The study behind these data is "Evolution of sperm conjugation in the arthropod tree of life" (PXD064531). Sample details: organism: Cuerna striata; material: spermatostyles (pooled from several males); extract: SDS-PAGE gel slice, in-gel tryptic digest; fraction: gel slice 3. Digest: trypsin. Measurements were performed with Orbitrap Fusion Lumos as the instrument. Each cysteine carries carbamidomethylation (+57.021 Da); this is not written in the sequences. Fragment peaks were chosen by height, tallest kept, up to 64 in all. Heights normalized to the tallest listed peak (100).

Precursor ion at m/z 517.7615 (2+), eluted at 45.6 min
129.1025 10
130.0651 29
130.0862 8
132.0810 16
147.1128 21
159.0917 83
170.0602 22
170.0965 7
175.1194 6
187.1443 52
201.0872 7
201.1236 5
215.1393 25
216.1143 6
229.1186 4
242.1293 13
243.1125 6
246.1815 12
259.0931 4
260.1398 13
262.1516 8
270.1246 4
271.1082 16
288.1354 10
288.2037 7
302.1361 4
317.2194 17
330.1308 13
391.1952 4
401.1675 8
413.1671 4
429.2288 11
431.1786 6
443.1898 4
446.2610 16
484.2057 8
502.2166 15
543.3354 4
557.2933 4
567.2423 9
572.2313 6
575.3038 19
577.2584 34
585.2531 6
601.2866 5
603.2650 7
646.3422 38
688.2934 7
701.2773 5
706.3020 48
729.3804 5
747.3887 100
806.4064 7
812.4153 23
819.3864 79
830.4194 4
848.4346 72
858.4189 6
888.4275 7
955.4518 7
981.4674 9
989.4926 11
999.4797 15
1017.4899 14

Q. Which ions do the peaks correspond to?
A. 147.1128 = y1 +K, 246.1815 = y2 +V, 317.2194 = y3 +A, 446.2610 = y4 +E, 575.3038 = y5 +E, 646.3422 = y6 +A, 747.3887 = y7 +T, 848.4346 = y8 +T, 288.1354 = b2 +WT, 129.1025 = y1-H2O, 130.0862 = y1-NH3, 557.2933 = y5-H2O, 729.3804 = y7-H2O, 830.4194 = y8-H2O, 270.1246 = b2-H2O, 260.1398 = a2, 201.0872 = internal AE, 259.0931 = internal EE, 302.1361 = internal TAE, 330.1308 = internal AEE, 401.1675 = internal AEEA, 431.1786 = internal TAEE, 159.0917 = imm. W

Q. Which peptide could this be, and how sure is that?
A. WTTAEEAVK - 99%
Probably mixed in: TLLEGEESR, 2+, precursor 517.26. Ions: 175.1194 = y1, 215.1393 = b2, 262.1516 = y2, 391.1952 = y3, 577.2584 = y5, 706.3020 = y6, 819.3864 = y7